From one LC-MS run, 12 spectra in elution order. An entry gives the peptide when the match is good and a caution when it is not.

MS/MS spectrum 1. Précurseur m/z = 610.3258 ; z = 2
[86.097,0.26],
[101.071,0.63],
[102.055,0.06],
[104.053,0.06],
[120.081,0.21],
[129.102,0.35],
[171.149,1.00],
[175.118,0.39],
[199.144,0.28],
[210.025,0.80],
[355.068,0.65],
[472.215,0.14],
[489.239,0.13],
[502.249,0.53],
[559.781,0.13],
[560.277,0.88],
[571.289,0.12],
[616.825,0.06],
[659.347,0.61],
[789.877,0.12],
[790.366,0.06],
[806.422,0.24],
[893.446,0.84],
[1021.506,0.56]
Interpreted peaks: 175.118 = y1 | 489.239 = y4 | 560.277 = y5 | 659.347 = y6 | 806.422 = y7 | 893.446 = y8 | 1021.506 = y9 | 199.144 = b2 | 472.215 = y4-NH3 | 502.249 = y9-H2O++ | 171.149 = a2 | 101.071 = imm. Q | 102.055 = imm. E | 120.081 = imm. F
Peptide matches:
#1 VVQSFVANAER [confident, 99%]
Mods: none; Monoisotopic mass: 1218.6357 Da; Bond coverage: 7 of 10; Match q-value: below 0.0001; Observed mass: 1218.637 Da

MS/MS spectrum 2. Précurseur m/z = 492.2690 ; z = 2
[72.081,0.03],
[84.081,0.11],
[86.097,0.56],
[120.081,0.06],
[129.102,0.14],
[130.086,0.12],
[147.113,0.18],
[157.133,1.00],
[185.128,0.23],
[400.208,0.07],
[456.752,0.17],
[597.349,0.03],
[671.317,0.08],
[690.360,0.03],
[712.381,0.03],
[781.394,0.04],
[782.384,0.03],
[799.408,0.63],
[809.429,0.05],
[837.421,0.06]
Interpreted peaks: 147.113 = y1 | 597.349 = y4 | 712.381 = y5 | 799.408 = y6 | 400.208 = y6++ | 456.752 = y7++ | 185.128 = b2 | 690.360 = b6 | 837.421 = b7 | 129.102 = y1-H2O | 130.086 = y1-NH3 | 781.394 = y6-H2O | 782.384 = y6-NH3 | 157.133 = a2 | 809.429 = a7 | 84.081 = imm. K-NH3 | 86.097 = imm. L/I | 120.081 = imm. F
Peptide matches:
#1 ALSDRFFK [confident, 99%]
Mods: none; Monoisotopic mass: 982.5236 Da; Bond coverage: 6 of 7; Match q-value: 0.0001; Observed mass: 982.523 Da

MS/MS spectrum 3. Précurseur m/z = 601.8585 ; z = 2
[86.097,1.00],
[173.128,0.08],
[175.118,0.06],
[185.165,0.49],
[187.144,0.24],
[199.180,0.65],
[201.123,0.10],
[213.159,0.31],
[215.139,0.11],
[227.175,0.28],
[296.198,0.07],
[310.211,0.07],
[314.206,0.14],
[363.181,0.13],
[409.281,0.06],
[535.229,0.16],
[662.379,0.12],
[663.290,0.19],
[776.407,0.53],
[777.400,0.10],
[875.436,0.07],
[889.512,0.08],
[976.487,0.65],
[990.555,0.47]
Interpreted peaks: 175.118 = y1 | 662.379 = y6 | 889.512 = y8 | 990.555 = y9 | 213.159 = b2 | 314.206 = b3 | 296.198 = b3-H2O | 409.281 = b4-H2O | 185.165 = a2 | 173.128 = internal VT-CO | 187.144 = internal TL-CO | 201.123 = internal VT | 215.139 = internal TL | 86.097 = imm. L/I
Peptide matches:
#1 LVTLNTTALTR [probable, 90%]
Mods: none; Monoisotopic mass: 1201.7030 Da; Bond coverage: 4 of 10; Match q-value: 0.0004; Observed mass: 1201.702 Da
Likely also present: IITVLQGDGMR (2+, m/z 601.83): 227.175 = b2 | 363.181 = y3 | 535.229 = y5 | 663.290 = y6 | 875.436 = y8 | 976.487 = y9

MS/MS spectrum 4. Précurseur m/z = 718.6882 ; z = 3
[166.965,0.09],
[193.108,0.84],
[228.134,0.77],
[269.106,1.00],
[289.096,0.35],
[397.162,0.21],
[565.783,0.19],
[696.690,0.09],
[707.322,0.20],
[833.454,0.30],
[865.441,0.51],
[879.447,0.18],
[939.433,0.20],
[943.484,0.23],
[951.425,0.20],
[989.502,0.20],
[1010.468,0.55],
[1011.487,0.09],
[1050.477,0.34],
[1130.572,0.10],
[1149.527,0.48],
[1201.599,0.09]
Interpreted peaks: 865.441 = y9 | 1130.572 = y11 | 565.783 = y11++ | 1201.599 = y12 | 879.447 = y17++ | 943.484 = y19++ | 269.106 = b2 | 397.162 = b4 | 707.322 = b7 | 228.134 = internal GGI
Peptide matches:
#1 HMGAPNVFVAHQGGISFGAEK [probable, 90%]
Mods: none; Monoisotopic mass: 2153.0476 Da; Bond coverage: 6 of 20; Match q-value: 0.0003; Observed mass: 2153.043 Da

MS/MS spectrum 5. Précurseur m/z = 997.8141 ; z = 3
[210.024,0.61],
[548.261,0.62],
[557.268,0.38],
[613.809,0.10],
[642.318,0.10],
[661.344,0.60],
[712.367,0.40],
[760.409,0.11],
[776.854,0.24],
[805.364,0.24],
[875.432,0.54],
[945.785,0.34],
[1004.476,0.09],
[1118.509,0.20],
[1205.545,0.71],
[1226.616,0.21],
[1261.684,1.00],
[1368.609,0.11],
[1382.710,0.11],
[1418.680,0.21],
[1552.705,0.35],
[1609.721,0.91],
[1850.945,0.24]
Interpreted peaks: 548.261 = y5 | 661.344 = y6 | 760.409 = y7 | 875.432 = y8 | 1004.476 = y9 | 1118.509 = y10 | 1205.545 = y11 | 1368.609 = y12 | 1552.705 = y14 | 776.854 = y14++ | 1609.721 = y15 | 805.364 = y15++ | 945.785 = y25+++ | 1382.710 = b12
Peptide matches:
#1 GVPVEKMEHVYLGPSYSNEDVIAAC(cam)AR [probable, 90%]
Mods: carbamidomethylation on C25; Monoisotopic mass: 2990.4266 Da; Bond coverage: 11 of 26; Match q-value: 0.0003; Observed mass: 2990.420 Da

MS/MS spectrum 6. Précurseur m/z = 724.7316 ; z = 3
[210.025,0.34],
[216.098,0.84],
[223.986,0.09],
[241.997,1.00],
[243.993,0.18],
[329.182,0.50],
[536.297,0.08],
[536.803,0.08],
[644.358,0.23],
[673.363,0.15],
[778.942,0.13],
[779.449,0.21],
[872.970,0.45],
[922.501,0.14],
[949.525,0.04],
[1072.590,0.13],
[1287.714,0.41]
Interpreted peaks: 673.363 = y6 | 1287.714 = y11 | 644.358 = y11++ | 778.942 = y14++ | 872.970 = y16++ | 922.501 = y17++ | 216.098 = b2 | 329.182 = b3 | 779.449 = y14++ isotope
Peptide matches:
#1 TNLVGMGVLPLEFKPGTDRK [probable, 90%]
Mods: none; Monoisotopic mass: 2171.1773 Da; Bond coverage: 6 of 19; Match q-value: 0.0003; Observed mass: 2171.173 Da

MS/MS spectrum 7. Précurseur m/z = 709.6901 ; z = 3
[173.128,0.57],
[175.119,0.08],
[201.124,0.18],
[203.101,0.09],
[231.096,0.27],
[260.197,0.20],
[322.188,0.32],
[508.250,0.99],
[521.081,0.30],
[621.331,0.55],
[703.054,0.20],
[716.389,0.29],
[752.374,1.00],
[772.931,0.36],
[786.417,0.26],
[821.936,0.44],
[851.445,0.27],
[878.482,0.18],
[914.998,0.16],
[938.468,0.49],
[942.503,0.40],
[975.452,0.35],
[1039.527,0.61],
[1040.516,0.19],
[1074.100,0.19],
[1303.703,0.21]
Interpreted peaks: 175.119 = y1 | 322.188 = y2 | 508.250 = y4 | 621.331 = y5 | 752.374 = y6 | 851.445 = y7 | 938.468 = y8 | 1039.527 = y9 | 975.452 = b9
Peptide matches:
#1 GVEKQNSTMITSVMLGEFR [possible, 50%]
#2 GVEKQNSTMLTSVMLGEFR [possible, 50%]
Observed mass: 2126.048 Da

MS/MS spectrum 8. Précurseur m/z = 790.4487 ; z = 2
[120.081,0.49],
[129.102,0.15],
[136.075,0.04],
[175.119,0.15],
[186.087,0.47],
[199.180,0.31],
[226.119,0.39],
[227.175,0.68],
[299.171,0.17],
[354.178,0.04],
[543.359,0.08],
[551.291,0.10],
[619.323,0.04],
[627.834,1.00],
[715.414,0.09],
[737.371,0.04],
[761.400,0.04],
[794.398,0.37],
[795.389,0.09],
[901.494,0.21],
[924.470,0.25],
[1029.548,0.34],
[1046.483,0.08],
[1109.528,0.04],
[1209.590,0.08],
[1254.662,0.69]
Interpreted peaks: 175.119 = y1 | 543.359 = y5 | 715.414 = y7 | 901.494 = y8 | 1029.548 = y10 | 1254.662 = y12 | 627.834 = y12++ | 227.175 = b2 | 619.323 = y12-NH3++ | 199.180 = a2 | 186.087 = internal QG | 226.119 = internal PQ | 354.178 = internal PQGA
Peptide matches:
#1 LLVPQGAWGDALIAR [likely, 75%]
#2 LLVPQGAWGDALLAR [unlikely, 25%]
Observed mass: 1578.883 Da

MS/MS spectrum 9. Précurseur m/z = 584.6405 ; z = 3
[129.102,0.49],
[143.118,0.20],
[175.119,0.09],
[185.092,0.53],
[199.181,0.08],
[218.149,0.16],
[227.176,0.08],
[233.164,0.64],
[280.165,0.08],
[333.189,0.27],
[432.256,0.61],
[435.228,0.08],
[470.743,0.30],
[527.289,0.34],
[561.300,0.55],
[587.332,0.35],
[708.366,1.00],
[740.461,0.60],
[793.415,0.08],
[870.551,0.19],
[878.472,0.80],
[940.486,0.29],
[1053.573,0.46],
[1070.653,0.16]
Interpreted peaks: 175.119 = y1 | 333.189 = y3 | 432.256 = y4 | 561.300 = y5 | 708.366 = y6 | 878.472 = y8
Peptide matches:
#1 QQQVGFSVGIFEVGTR [probable, 90%]
Mods: none; Monoisotopic mass: 1750.9002 Da; Bond coverage: 6 of 15; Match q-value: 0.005; Observed mass: 1750.900 Da

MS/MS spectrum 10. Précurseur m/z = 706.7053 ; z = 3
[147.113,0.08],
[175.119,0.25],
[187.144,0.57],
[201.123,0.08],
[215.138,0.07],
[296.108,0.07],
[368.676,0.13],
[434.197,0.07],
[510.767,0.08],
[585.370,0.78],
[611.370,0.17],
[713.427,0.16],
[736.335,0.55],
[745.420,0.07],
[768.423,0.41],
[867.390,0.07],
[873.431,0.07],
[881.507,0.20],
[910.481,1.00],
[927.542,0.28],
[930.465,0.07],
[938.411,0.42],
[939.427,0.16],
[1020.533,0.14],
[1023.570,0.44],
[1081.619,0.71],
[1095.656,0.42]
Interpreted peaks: 147.113 = y1 | 187.144 = y3++ | 768.423 = y6 | 881.507 = y7 | 1081.619 = y9 | 736.335 = b6 | 368.676 = b6++ | 867.390 = b7 | 434.197 = b7++ | 938.411 = b8 | 873.431 = b15++ | 201.123 = internal SL
Peptide matches:
#1 KAM(ox)FQNMAVSLIEHELIK [probable, 85%]
#2 another sequence or form [unlikely, 15%]
Mods: oxidation on M3; Monoisotopic mass: 2117.1013 Da; Bond coverage: 8 of 17; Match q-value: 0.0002; Observed mass: 2117.094 Da

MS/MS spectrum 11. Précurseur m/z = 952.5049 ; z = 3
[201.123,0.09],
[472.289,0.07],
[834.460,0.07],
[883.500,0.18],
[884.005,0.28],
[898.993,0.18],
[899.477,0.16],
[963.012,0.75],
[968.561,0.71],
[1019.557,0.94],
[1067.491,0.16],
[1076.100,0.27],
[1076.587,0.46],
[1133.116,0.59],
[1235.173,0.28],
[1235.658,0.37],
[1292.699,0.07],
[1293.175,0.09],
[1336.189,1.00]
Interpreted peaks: 834.460 = y15++ | 898.993 = y16++ | 963.012 = y17++ | 1019.557 = y18++ | 1076.100 = y19++ | 1133.116 = y20++ | 1235.173 = y22++ | 1292.699 = y23++ | 1336.189 = y24++ | 201.123 = internal IS
Peptide matches:
#1 AISDGFNLLQELSAVNRENQLTPIGR [possible, 45%]
#2 AISDGFNLLQELSAVNRENQLTPLGR [possible, 45%]
Observed mass: 2854.493 Da

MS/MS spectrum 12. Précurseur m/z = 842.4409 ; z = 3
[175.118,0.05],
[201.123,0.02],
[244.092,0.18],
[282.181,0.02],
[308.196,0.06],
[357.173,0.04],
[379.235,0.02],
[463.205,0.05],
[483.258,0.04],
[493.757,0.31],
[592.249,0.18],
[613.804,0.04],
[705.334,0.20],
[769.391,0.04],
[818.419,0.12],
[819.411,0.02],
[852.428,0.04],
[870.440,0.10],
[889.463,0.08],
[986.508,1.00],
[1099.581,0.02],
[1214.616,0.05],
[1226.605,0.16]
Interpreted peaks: 175.118 = y1 | 463.205 = y3 | 592.249 = y4 | 705.334 = y5 | 818.419 = y6 | 986.508 = y8 | 493.757 = y8++ | 1099.581 = y9 | 1214.616 = y10 | 201.123 = b2 | 244.092 = internal QD | 282.181 = internal PIA | 308.196 = internal LPP | 357.173 = internal LQD | 379.235 = internal PPIA
Peptide matches:
#1 SLPPIATTGMTLQDLPALIEQC(cam)R [probable, 90%]
Mods: carbamidomethylation on C22; Monoisotopic mass: 2524.3029 Da; Bond coverage: 9 of 22; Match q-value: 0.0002; Observed mass: 2524.301 Da

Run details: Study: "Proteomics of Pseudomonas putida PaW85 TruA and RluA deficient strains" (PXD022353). The origin of the sample is Pseudomonas putida KT2440. Recorded for this sample: strain: PaW85 (KT2440 isogenic); material: whole cells; genotype: rluA deletion; medium: M9 glucose + casamino acids; time: mid-log phase. Protein cleavage by trypsin. Spectrometer: LTQ Orbitrap XL.